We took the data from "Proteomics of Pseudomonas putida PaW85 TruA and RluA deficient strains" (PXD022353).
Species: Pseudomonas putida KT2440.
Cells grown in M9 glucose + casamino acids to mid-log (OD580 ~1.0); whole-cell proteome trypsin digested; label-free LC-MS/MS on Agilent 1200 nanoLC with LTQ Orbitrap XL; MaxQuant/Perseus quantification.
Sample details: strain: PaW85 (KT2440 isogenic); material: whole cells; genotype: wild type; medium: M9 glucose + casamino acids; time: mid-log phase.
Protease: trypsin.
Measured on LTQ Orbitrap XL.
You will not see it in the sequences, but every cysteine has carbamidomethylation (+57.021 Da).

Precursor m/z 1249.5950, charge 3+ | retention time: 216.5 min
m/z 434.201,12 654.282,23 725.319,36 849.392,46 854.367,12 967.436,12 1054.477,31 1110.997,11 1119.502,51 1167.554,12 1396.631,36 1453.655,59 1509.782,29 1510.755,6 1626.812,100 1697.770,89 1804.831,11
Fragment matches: 434.201 (y4), 654.282 (y6 +GY), 725.319 (y7 +A), 854.367 (y8 +E), 967.436 (y9 +L), 1054.477 (y10 +S), 1167.554 (y11 +L), 1396.631 (y14 +GGD), 1453.655 (y15 +G), 1697.770 (y17 +PF), 849.392 (y17^2+), 1119.502 (y22^2+), 1509.782 (b15), 1110.997 (y22-17^2+)
Call: TSKTDIGLTSLFGSTPNTNNPFGGGDLSLEAGYSGDR - very likely
Mods: none
Elemental formula: C160H248N44O60
Share of listed intensity explained: 80%
Cleavages seen: 11 of 36
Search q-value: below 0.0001
Organism: Pseudomonas putida
Precursor neutral mass: 3745.763 Da
Order not fixed by the main ion series: T1-T15, P16-N20, P21-F22, G24-D26, G32-Y33, S34-R37